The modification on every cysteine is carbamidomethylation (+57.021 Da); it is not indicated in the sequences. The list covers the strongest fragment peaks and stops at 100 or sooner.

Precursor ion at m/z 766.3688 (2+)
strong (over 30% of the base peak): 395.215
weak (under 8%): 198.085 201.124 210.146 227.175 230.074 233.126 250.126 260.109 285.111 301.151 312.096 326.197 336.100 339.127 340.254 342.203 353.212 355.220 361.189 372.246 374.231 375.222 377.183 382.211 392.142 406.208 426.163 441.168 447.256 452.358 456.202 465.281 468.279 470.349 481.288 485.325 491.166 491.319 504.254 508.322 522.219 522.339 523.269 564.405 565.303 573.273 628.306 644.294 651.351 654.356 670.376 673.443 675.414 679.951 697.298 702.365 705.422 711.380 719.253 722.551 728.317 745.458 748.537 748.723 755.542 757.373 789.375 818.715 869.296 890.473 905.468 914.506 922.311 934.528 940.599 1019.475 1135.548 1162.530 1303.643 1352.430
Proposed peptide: EVAVNDFLPADDAR (prob. 0.90)
Mods: none; Calculated mass: 1530.7314 Da; Mass error: -5.5 ppm; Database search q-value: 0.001; Neutral mass: 1530.723 Da
Fragment assignments:
201.124,a2+
361.189,y3+
628.306,b6+
644.294,y6+
757.373,y7+
1019.475,y9+
1303.643,y12+

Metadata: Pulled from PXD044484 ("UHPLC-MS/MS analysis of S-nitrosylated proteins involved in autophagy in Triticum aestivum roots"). The origin of the sample is Triticum aestivum. Proteins were subjected to digestion with trypsin. MS used: timsTOF Pro 2.